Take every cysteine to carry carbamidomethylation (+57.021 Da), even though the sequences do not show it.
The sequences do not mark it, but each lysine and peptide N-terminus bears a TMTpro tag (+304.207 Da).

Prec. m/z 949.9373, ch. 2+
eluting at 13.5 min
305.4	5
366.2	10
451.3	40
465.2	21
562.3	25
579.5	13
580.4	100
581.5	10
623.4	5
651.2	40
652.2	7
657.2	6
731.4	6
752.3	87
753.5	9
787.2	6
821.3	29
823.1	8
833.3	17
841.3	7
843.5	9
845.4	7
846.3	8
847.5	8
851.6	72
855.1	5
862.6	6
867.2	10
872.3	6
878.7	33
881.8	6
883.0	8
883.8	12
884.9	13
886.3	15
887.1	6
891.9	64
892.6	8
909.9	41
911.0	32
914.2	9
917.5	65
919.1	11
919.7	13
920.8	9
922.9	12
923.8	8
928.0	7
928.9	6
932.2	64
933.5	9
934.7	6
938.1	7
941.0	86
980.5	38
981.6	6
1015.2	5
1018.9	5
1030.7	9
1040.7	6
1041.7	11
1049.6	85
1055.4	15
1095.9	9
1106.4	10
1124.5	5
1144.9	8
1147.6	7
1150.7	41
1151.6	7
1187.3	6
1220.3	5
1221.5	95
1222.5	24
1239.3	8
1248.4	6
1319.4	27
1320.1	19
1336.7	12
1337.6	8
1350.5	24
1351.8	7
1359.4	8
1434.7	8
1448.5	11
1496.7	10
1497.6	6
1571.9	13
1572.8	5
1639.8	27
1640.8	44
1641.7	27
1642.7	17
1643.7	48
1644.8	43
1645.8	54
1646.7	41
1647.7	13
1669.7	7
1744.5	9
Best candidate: CGETVES(ph)GDEK
Conf.: 99%
Runners-up: nothing close
PTMs: phosphorylation on S7 | Chemical formula: C62[13C]14H126N15[15N]4O32PS | Monoisotopic mass: 1897.8626 Da | Intensity explained: 43% | Protein match: Lariat debranching enzyme (Dbr1, Q923B1) | Residues: 499-509 | Species: Mus musculus
Identified fragments:
ion	m/z
y1	451.3
y2	580.4
y10	1434.7
b1	465.2
b3	651.2
b6	980.5
b9	1319.4
b10	1448.5
y2-H2O	562.3
y5-H3PO4	821.3
y7-H3PO4	1049.6
y8-H3PO4	1150.7
y10-H3PO4	1336.7
b5-H2O	833.3
b8-H3PO4	1106.4
b9-H3PO4	1221.5
b10-H3PO4	1350.5
a3	623.4
b4 or y4	752.3
prec-H2O^2	941.0
y2 isotope	581.5
b3 isotope	652.2
b6 isotope	981.6
y8-H3PO4 isotope	1151.6
b9-H3PO4 isotope	1222.5
y10-H3PO4 isotope	1337.6

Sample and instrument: Organism: Mus musculus. The study asks which genetic factors drive protein phosphorylation across genetically diverse mice. Heart, kidney and liver from one male and one female mouse of each of 58 Collaborative Cross strains were profiled for proteins, phosphopeptides and transcripts. Phosphorylation QTL were mapped and mediation analysis identified kinases and other regulators. Each run is a TMT multiplex of many mice. The sample: strain: Collaborative Cross strains (mixed in multiplex); material: kidney; treatment: fasted 6 hours; extract: Fe-NTA phosphopeptide enrichment; multiplexed samples: male and female mice of 58 Collaborative Cross strains plus pooled reference. Digestion protease: trypsin. The peptide ions were fragmented by CID. Fragments were measured at unit resolution, so match them within 0.5 m/z.